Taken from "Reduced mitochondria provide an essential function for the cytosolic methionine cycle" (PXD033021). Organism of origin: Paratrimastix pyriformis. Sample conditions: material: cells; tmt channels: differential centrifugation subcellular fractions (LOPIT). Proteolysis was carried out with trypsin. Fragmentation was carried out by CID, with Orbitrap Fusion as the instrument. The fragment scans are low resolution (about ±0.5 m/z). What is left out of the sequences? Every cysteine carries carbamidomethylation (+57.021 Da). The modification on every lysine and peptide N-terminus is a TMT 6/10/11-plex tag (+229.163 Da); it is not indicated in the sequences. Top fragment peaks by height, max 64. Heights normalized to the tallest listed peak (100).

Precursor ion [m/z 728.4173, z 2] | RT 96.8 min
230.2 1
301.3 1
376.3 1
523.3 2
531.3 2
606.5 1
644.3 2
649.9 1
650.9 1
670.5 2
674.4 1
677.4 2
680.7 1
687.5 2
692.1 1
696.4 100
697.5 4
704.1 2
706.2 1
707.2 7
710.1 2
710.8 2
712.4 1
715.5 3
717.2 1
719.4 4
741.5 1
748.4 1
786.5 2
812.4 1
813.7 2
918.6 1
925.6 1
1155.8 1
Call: ATELAAM(ox)FK
Assignment confidence: fairly confident
Molecular formula: C60[13C]8H112N12[15N]2O18S
Monoisotopic mass: 1454.8209 Da
Explained intensity: 7%
Bond coverage: 3 of 8
From protein: N-acylglucosamine 2-epimerase (PAPYR_3440, A0ABQ8UMJ9)
Taxon: Paratrimastix pyriformis
Ions assigned:
531.3,b3+
715.5,b5+
719.4,parent-H2O++
786.5,b6+